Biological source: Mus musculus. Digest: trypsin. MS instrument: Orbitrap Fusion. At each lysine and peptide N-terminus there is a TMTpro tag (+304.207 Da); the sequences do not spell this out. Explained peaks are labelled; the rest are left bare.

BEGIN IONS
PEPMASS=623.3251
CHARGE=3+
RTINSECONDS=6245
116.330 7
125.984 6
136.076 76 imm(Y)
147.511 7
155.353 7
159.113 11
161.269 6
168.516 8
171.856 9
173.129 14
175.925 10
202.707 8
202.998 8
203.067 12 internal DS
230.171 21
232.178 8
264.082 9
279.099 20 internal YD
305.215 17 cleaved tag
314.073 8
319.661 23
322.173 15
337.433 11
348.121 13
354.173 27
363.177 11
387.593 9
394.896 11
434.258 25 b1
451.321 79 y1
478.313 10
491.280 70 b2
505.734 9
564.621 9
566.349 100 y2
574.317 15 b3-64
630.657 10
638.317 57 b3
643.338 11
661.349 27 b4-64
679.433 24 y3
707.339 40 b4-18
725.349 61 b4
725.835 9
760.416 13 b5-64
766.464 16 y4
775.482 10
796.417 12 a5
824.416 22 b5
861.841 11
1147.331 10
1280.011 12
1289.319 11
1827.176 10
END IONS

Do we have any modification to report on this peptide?
Yes. Modification entry: oxidation on M3.

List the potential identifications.
EGM[Oxidation]SVYDSLDK
Assignment confidence: confident, 99%